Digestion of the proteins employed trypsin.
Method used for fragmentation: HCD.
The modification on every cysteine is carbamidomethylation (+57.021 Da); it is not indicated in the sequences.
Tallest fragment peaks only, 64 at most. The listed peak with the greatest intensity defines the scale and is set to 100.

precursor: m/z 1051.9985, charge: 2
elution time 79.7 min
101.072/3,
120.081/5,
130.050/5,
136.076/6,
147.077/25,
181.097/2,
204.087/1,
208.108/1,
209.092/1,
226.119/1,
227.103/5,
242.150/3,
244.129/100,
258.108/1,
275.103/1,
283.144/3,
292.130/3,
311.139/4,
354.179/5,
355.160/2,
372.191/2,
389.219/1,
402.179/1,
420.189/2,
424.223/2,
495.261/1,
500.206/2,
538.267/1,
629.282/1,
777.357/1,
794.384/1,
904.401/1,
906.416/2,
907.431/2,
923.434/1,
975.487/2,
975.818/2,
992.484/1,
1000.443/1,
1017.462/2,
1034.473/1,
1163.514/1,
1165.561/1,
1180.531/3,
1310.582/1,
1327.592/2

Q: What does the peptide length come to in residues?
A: 17 residues.

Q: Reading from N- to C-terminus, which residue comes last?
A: It is glutamine (Q).

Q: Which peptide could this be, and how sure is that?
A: FYLAGNQEQEFLQYQPQ
Conf.: 99%

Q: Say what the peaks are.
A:
147.077,y1
244.129,y2
372.191,y3
311.139,b2
424.223,b3
495.261,b4
794.384,b7
923.434,b8
1180.531,b10
1327.592,b11
130.050,y1-NH3
226.119,y2-H2O
227.103,y2-NH3
354.179,y3-H2O
355.160,y3-NH3
777.357,b7-NH3
1310.582,b11-NH3
283.144,a2
242.150,internal LQ
258.108,internal QE
292.130,internal QY
389.219,internal FLQ
420.189,internal QYQ
101.072,imm(Q)
120.081,imm(F)
136.076,imm(Y)

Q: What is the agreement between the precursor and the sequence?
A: Calculated m/z: 1051.9945; error: +3.8 ppm.